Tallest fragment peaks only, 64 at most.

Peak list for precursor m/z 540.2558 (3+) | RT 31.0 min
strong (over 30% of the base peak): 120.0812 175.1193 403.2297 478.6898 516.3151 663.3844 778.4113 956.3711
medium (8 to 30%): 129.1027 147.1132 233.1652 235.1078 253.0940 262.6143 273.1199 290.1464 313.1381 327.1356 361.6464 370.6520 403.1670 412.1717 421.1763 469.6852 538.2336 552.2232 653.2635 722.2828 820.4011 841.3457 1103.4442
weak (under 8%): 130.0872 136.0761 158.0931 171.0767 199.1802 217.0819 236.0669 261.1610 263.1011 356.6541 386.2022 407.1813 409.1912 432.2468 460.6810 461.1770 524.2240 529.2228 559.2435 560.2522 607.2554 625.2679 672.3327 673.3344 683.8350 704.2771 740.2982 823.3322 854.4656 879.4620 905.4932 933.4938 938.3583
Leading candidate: DHRN[+0.9840]ESTDFIIDR
Assignment confidence: almost certain, 99%
Could also be: none close
Modifications: deamidation on N4; Theoretical neutral mass: 1617.7383 Da; Backbone bonds with an ion: 11 of 12; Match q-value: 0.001; Precursor neutral mass: 1617.746 Da
Peak annotations: 120.08 (immonium F), 158.09 (y1-17), 175.12 (y1), 217.08 (internal ES), 233.17 (internal FI-28), 235.11 (internal DF-28), 253.09 (b2), 261.16 (internal FI), 262.61 (b4^2+), 263.10 (internal DF), 273.12 (y2-17), 290.15 (y2), 327.14 (b5^2+), 361.65 (b6-18^2+), 370.65 (b6^2+), 386.20 (y3-17), 403.23 (y3), 409.19 (b3), 412.17 (b7-18^2+), 421.18 (b7^2+), 469.69 (b8-18^2+), 478.69 (b8^2+), 516.32 (y4), 524.22 (b4), 552.22 (b9^2+), 625.27 (a5), 653.26 (b5), 663.38 (y5), 683.84 (y11^2+), 722.28 (b6-18), 740.30 (b6), 778.41 (y6), 823.33 (b7-18), 841.35 (b7), 879.46 (y7), 938.36 (b8-18), 956.37 (b8), 1103.44 (b9)

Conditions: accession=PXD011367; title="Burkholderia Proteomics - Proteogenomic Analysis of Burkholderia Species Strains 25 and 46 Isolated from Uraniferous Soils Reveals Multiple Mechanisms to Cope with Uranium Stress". The sample was sourced from Burkholderia sp. H5.7(2011). Proteins were digested with trypsin. These spectra were measured on Q Exactive.